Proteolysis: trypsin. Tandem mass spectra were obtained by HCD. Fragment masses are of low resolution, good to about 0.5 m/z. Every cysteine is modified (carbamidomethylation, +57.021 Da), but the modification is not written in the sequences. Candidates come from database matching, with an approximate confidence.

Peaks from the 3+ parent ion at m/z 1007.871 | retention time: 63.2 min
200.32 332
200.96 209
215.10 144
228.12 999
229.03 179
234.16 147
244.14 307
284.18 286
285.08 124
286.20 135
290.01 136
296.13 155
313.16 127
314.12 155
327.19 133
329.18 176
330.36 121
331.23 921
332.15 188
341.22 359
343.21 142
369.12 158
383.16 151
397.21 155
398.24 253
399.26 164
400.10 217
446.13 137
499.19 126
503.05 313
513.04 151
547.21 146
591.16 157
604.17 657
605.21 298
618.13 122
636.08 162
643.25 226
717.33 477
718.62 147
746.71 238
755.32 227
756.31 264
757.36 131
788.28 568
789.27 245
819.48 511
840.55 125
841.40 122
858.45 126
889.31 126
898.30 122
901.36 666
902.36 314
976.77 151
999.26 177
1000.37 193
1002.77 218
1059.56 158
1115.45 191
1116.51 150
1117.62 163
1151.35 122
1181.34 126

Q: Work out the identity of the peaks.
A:
234.16 y_2 +SK
331.23 y_3 +P
446.13 y_4 +D
503.05 y_5 +G
604.17 y_6 +T
717.33 y_7 +I
788.28 y_8 +A
901.36 y_9 +L
1000.37 y_10 +V
1115.45 y_11 +D
228.12 b_2 +NI
341.22 b_3 +I
398.24 b_4 +G
755.32 b_14^2
840.55 b_16^2 +LG
1117.62 b_21^2
314.12 y_3-NH3
313.16 a_3 or y_3-H2O
605.21 y_6 13C
789.27 y_8 13C
902.36 y_9 13C
1116.51 y_11 13C

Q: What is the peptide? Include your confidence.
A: NIIGLQSHLM(ox)GLDTLGLNDVLAITGDPSK
Probability: 99%

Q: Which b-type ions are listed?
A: b2, b3, b4, b14, b16 and b21.

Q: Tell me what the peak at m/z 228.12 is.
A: The annotation at m/z 228.12 is b_2, which stands for the first 2 residues (NI), charge 1+.